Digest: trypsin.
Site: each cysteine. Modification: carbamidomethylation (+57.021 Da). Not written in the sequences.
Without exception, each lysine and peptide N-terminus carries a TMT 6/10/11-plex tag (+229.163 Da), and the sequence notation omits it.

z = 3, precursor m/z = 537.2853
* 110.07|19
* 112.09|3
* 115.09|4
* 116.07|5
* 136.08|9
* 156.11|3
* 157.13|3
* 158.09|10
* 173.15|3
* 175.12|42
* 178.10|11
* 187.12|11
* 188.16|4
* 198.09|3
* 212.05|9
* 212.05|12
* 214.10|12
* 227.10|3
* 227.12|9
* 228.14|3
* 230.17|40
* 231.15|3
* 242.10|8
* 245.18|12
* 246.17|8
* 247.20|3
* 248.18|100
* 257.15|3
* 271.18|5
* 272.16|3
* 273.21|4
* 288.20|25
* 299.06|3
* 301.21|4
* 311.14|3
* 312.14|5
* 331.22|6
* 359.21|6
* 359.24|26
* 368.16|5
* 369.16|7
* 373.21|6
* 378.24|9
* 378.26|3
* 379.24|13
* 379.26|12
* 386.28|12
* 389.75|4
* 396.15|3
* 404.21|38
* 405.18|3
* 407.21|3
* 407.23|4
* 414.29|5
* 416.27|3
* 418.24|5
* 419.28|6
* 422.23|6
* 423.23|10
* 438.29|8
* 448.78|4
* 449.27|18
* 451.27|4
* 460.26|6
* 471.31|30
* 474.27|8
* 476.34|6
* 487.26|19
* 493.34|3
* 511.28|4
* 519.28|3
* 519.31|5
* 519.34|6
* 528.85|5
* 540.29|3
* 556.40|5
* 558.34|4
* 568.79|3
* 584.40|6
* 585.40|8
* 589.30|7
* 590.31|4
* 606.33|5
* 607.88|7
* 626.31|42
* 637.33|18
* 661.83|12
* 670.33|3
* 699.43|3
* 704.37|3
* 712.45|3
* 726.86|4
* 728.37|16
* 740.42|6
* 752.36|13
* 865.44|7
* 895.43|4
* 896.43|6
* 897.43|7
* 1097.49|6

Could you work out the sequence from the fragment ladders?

The precursor m/z of 537.2853 at charge 3+ translates to a neutral mass of 1608.834 Da.

y ladder, starting at 19.018 for water plus a proton, read from the C-terminus:
y1 175.12: +156.10 = R
y2 288.20: +113.08 = L/I
y3 359.24: +71.04 = A
y4 474.27: +115.03 = D
y5 637.33: +163.06 = Y
y6 752.36: +115.03 = D
y7 865.44: +113.08 = L/I
From the end of the y ladder to the whole peptide (MH+): 744.40 = residues left unassigned

b series, reading in from the N-terminus, initial value a proton (1.007):
b1 359.21: +358.20 = E with the terminal +229.16
b2 460.26: +101.05 = T
b3 589.30: +129.04 = E

Joining the ladders at b 589.30 and y 865.44: 156.11 = R

ETERLDYDAIR matches; calculated mass 1608.831 Da. The steps do not tell L from I, so the letters chosen there are not shown by the ladders.

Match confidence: firm
Explained peaks:
- y(1)+, 175.12
- y(2)+, 288.20
- y(3)+, 359.24
- y(4)+, 474.27
- y(5)+, 637.33
- y(6)+, 752.36
- y(7)+, 865.44
- y(8)++, 511.28
- b(1)+, 359.21
- b(2)+, 460.26
- b(3)+, 589.30
- b(4)++, 373.21
- b(6)++, 487.26
- b(7)++, 568.79
- b(8)++, 626.31
- b(9)++, 661.83
- y(1)-NH3+, 158.09
- y(2)-NH3+, 271.18
- a(1)+, 331.22
- imm. R-NH3, 112.09
- imm. Y, 136.08
- whole tag, 230.17
Apparently also in the isolation window: ALGIQPEEHDIR, charge 3, m/z 536.30; its peaks: b(2)+ 414.29, b(3)+ 471.31, y(4)+ 540.29, b(4)+ 584.40, b(5)+ 712.45, y(7)+ 895.43